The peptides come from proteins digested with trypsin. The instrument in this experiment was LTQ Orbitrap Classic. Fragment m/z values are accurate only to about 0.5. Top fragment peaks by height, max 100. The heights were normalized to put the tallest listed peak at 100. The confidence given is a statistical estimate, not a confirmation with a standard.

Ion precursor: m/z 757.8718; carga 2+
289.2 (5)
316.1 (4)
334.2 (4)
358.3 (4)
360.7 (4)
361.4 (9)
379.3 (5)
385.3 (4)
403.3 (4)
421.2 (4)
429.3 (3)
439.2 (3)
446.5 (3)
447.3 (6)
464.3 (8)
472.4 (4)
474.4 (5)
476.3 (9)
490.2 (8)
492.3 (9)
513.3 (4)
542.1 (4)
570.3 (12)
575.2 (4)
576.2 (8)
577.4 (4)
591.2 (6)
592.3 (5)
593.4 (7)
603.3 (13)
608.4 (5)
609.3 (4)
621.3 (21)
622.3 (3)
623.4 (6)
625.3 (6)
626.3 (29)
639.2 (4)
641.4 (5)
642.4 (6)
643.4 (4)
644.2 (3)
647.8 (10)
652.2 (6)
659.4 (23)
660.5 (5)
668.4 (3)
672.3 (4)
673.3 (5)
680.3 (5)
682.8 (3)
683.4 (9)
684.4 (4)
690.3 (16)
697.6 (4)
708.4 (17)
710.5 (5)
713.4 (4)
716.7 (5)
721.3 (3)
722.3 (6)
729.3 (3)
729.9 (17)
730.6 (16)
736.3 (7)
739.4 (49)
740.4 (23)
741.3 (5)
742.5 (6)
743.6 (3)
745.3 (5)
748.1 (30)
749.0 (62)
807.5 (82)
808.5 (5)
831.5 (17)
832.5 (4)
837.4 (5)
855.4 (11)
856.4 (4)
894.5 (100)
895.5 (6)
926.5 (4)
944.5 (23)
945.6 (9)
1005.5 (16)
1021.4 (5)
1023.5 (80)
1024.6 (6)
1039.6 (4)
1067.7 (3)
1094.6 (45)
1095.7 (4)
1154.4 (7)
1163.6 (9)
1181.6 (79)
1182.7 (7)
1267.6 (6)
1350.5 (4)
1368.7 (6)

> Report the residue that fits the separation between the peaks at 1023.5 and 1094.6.
The residue matching the gap of 71.1 is alanine (A), residue mass 71.0.

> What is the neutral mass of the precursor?
1513.729 Da, from (m/z − 1.00728) × 2.

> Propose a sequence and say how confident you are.
  YGISAESPSFDLTK - secure

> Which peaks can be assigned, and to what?
894.5 (y8), 807.5 (y7), 1023.5 (y9), 1181.6 (y11), 749.0 (parent-H2O++), 1094.6 (y10), 621.3 (b6), 708.4 (b7), 1005.5 (y9-H2O), 690.3 (b7-H2O), 603.3 (b6-H2O), 647.8 (y12++), 476.3 (y4), 492.3 (b5), 1163.6 (y11-H2O), 361.4 (y3), 464.3 (a5), 593.4 (a6), 1182.7 (y11 M+1), 895.5 (y8 M+1), 1024.6 (y9 M+1), 623.4 (y5), 1267.6 (b12), 1368.7 (b13), 474.4 (b5-H2O), 808.5 (y7 M+1), 710.5 (y6), 421.2 (b4), 334.2 (b3), 1039.6 (b10), 403.3 (b4-H2O), 316.1 (b3-H2O), 1095.7 (y10 M+1), 622.3 (b6 M+1)

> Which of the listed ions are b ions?
b3, b4, b5, b6, b7, b10, b12 and b13.

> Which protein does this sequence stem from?
Dihydrolipoyl dehydrogenase (lpdA, A0AAW4Z4L5), residues 67 to 80 (other genes whose proteins hold it: 1).

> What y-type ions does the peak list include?
y3, y4, y5, y6, y7, y8, y9, y10, y11 and y12.